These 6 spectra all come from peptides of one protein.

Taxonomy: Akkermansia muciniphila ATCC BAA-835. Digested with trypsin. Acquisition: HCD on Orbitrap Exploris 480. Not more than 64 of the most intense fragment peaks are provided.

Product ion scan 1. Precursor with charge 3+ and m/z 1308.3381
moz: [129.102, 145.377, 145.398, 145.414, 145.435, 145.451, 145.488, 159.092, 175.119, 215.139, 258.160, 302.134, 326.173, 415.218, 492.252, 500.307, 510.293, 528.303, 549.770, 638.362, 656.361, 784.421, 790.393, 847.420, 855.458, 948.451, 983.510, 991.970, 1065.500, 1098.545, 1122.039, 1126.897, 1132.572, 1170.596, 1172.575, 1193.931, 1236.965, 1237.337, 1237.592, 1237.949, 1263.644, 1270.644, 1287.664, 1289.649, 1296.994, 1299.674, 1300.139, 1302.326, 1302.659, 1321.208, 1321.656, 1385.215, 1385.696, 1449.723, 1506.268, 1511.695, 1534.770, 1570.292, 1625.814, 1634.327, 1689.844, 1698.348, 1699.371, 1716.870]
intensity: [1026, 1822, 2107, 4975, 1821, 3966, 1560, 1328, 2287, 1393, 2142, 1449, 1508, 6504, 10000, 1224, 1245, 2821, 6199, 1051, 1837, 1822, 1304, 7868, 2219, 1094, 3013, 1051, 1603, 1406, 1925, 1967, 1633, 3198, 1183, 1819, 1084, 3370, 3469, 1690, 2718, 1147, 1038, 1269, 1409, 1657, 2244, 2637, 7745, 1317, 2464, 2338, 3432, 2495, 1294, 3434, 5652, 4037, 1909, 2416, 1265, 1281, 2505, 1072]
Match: ITEALQQAGLEKDALVIFSSDNGPVLDDGYRDFAVR
Confidence: almost certain, 99%
Close rivals: none
Interpreted peaks: 175.119 (y1) | 215.139 (b2) | 302.134 (int. TEA) | 326.173 (b3-H2O) | 415.218 (b4) | 492.252 (y8²⁺) | 500.307 (a5) | 510.293 (b5-H2O) | 528.303 (b5) | 549.770 (y9²⁺) | 656.361 (b6) | 784.421 (b7) | 790.393 (y14²⁺) | 847.420 (y15²⁺) | 855.458 (b8) | 948.451 (y17²⁺) | 983.510 (y8) | 991.970 (y18²⁺) | 1065.500 (y19²⁺) | 1098.545 (y9) | 1122.039 (y20²⁺) | 1236.965 (y34³⁺) | 1263.644 (y23²⁺) | 1270.644 (y35³⁺) | 1302.326 (prec-H2O³⁺) | 1302.659 (prec-NH3³⁺) | 1385.215 (y25²⁺) | 1449.723 (y26²⁺) | 1506.268 (y27²⁺) | 1534.770 (y28²⁺) | 1570.292 (y29²⁺) | 1625.814 (y30-NH3²⁺) | 1634.327 (y30²⁺) | 1689.844 (y31-NH3²⁺) | 1698.348 (y31²⁺)

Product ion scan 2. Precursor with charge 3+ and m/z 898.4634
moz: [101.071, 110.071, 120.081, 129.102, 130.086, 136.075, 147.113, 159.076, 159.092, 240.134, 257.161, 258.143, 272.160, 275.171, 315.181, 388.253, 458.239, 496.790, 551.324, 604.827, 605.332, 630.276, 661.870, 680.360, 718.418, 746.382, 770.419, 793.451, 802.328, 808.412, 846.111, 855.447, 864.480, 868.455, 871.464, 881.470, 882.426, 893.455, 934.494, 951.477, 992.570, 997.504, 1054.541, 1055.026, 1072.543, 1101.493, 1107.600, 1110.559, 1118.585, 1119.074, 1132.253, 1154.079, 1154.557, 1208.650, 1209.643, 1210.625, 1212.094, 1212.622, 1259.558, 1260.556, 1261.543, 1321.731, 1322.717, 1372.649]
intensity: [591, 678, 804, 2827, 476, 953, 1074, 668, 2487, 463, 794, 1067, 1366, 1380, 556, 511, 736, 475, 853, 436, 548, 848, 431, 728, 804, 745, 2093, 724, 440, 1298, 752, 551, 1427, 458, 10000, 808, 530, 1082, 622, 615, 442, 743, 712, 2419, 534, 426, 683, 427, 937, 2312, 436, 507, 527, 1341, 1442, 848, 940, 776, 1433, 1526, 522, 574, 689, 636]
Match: SALWKDEENADIITDKAIEYIQK
Confidence: almost certain, 99%
Close rivals: none
Interpreted peaks: 101.071 (imm. Q) | 129.102 (y1-H2O) | 130.086 (y1-NH3) | 136.075 (imm. Y) | 147.113 (y1) | 159.076 (b2) | 159.092 (imm. W) | 257.161 (y2-H2O) | 258.143 (y2-NH3) | 272.160 (b3) | 275.171 (y2) | 388.253 (y3) | 458.239 (b4) | 496.790 (y8²⁺) | 551.324 (y4) | 604.827 (y10²⁺) | 605.332 (y10²⁺+i) | 630.276 (b11²⁺) | 680.360 (y5) | 793.451 (y6) | 864.480 (y7) | 992.570 (y8) | 1054.541 (y18²⁺) | 1107.600 (y9) | 1118.585 (y19²⁺) | 1208.650 (y10) | 1209.643 (y10+i) | 1259.558 (b11) | 1260.556 (b11+i) | 1321.731 (y11) | 1372.649 (b12)

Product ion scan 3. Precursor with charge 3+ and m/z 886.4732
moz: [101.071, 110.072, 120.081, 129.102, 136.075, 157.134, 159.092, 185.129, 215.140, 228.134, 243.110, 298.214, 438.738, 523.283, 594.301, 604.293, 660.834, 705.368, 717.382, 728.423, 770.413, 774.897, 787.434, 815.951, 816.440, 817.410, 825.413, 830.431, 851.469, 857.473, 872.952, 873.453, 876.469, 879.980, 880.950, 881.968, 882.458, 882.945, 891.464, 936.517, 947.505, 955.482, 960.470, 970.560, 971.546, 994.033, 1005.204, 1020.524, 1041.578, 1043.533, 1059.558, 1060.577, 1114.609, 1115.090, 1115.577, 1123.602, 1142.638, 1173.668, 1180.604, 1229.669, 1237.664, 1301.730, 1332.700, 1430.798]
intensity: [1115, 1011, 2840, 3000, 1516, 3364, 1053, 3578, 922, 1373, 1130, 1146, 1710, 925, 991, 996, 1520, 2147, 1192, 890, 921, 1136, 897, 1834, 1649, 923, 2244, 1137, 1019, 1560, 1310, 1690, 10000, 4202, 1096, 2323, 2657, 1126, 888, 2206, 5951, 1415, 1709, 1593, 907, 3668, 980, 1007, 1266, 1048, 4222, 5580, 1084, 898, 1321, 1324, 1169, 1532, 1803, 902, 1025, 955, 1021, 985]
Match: ALLNQMDLGASLEQLLAPGKANSFR
Confidence: almost certain, 99%
Close rivals: none
Interpreted peaks: 101.071 (imm. Q) | 120.081 (imm. F) | 157.134 (a2) | 185.129 (b2) | 228.134 (int. LN) | 243.110 (int. NQ) | 298.214 (b3) | 438.738 (y8²⁺) | 523.283 (b5-NH3) | 594.301 (y5) | 705.368 (y6-NH3) | 815.951 (y15²⁺) | 851.469 (y16²⁺) | 876.469 (y8) | 879.980 (y17²⁺) | 936.517 (y18²⁺) | 947.505 (y9) | 994.033 (y19²⁺) | 1059.558 (y20²⁺) | 1173.668 (y11) | 1180.604 (y22²⁺) | 1301.730 (y12)

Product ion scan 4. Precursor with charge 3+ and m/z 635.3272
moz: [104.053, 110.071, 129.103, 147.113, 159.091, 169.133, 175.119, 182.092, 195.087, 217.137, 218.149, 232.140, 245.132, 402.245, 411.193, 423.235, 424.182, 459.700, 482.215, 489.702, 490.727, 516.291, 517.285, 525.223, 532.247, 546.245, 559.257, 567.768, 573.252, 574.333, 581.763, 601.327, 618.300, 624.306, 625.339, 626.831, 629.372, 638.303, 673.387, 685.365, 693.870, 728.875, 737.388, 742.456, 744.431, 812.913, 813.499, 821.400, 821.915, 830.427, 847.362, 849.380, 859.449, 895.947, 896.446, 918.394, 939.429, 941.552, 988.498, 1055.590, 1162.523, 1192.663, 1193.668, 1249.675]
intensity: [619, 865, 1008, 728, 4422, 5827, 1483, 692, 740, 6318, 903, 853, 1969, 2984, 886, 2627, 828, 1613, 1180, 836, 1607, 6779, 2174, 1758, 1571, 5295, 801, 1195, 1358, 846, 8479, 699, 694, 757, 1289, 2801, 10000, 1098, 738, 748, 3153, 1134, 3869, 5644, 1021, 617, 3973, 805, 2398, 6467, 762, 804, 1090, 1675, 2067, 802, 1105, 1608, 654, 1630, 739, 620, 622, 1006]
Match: LMWSHGHNQAIINGIGR
Confidence: almost certain, 99%
Close rivals: none
Interpreted peaks: 104.053 (imm. M) | 110.071 (imm. H) | 159.091 (imm. W) | 175.119 (y1) | 195.087 (int. HG) | 217.137 (a2) | 232.140 (y2) | 245.132 (b2) | 402.245 (y4) | 482.215 (b8²⁺) | 516.291 (y5) | 546.245 (b9²⁺) | 573.252 (b10-NH3²⁺) | 581.763 (b10²⁺) | 625.339 (y12²⁺) | 629.372 (y6) | 638.303 (b11²⁺) | 693.870 (y13²⁺) | 728.875 (y14-NH3²⁺) | 737.388 (y14²⁺) | 742.456 (y7) | 813.499 (y8) | 821.915 (y15-NH3²⁺) | 830.427 (y15²⁺) | 849.380 (b7) | 895.947 (y16²⁺) | 896.446 (y16²⁺+i) | 941.552 (y9) | 1055.590 (y10) | 1162.523 (b10) | 1192.663 (y11) | 1193.668 (y11+i) | 1249.675 (y12)

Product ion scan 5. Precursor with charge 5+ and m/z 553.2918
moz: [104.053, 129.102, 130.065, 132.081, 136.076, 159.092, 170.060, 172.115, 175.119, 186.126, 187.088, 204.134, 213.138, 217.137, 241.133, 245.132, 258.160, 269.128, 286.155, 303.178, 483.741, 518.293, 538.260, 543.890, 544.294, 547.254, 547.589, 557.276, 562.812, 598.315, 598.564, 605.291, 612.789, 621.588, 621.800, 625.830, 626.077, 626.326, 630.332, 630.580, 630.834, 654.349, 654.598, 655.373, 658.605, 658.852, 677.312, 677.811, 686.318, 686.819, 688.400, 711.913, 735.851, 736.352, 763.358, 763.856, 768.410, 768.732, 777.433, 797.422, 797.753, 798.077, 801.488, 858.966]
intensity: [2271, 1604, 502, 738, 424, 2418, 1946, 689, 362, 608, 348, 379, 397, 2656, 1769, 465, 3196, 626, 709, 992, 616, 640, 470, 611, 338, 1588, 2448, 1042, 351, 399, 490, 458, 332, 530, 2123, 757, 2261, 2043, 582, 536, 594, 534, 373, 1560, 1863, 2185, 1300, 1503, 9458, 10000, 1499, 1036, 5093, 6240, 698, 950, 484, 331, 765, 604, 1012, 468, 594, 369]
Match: MLQSHGYKTYMIGKWHLGLGEKGK
Confidence: almost certain, 99%
Close rivals: none
Interpreted peaks: 104.053 (imm. M) | 129.102 (y1-H2O) | 136.076 (imm. Y) | 159.092 (imm. W) | 204.134 (y2) | 217.137 (a2) | 245.132 (b2) | 518.293 (y5) | 562.812 (y10²⁺) | 605.291 (b10²⁺) | 655.373 (y12²⁺) | 688.400 (y7) | 711.913 (y13²⁺) | 768.410 (y20³⁺) | 777.433 (y14²⁺) | 797.422 (y21³⁺) | 797.753 (y21³⁺+i) | 801.488 (y8) | 858.966 (y15²⁺)

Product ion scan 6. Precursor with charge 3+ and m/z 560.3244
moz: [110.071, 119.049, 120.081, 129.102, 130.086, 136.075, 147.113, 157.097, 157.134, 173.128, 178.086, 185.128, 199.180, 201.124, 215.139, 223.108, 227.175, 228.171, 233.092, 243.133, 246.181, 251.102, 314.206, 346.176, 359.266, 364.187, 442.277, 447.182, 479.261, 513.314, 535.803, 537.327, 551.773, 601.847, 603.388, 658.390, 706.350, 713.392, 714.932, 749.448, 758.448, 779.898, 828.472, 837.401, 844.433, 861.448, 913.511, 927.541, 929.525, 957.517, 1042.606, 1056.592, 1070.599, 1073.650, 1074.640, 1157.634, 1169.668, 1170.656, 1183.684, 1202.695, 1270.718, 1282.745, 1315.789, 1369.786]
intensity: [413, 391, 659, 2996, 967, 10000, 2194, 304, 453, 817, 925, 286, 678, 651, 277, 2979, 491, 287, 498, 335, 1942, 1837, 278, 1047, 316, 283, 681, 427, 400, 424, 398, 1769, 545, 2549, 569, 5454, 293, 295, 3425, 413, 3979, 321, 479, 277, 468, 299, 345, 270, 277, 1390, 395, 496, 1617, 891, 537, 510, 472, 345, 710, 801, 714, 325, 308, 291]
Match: YSILEGGSRIPFIVK
Confidence: almost certain, 99%
Close rivals: none
Interpreted peaks: 120.081 (imm. F) | 129.102 (y1-H2O) | 130.086 (y1-NH3) | 136.075 (imm. Y) | 147.113 (y1) | 173.128 (int. SI-CO) | 199.180 (int. IL-CO) | 201.124 (int. SI) | 215.139 (int. LE-CO) | 223.108 (a2) | 227.175 (int. IL) | 228.171 (y2-H2O) | 233.092 (b2-H2O) | 243.133 (int. LE) | 246.181 (y2) | 251.102 (b2) | 314.206 (int. SIL) | 346.176 (b3-H2O) | 359.266 (y3) | 364.187 (b3) | 537.327 (y10²⁺) | 601.847 (y11²⁺) | 603.388 (y5) | 658.390 (y12²⁺) | 714.932 (y13²⁺) | 749.448 (y14-H2O²⁺) | 758.448 (y14²⁺) | 1073.650 (y10) | 1202.695 (y11)

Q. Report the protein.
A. Sulfatase (Amuc_0121, B2ULS2).

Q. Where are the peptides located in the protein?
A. MLQSHGYKTYMIGKWHLGLGEKGK (118-141), LMWSHGHNQAIINGIGR (213-229), SALWKDEENADIITDKAIEYIQK (238-260), ITEALQQAGLEKDALVIFSSDNGPVLDDGYRDFAVR (310-345), YSILEGGSRIPFIVK (361-375), ALLNQMDLGASLEQLLAPGKANSFR (388-412).

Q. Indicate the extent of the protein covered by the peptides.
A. 140 of 526 residues covered (27%).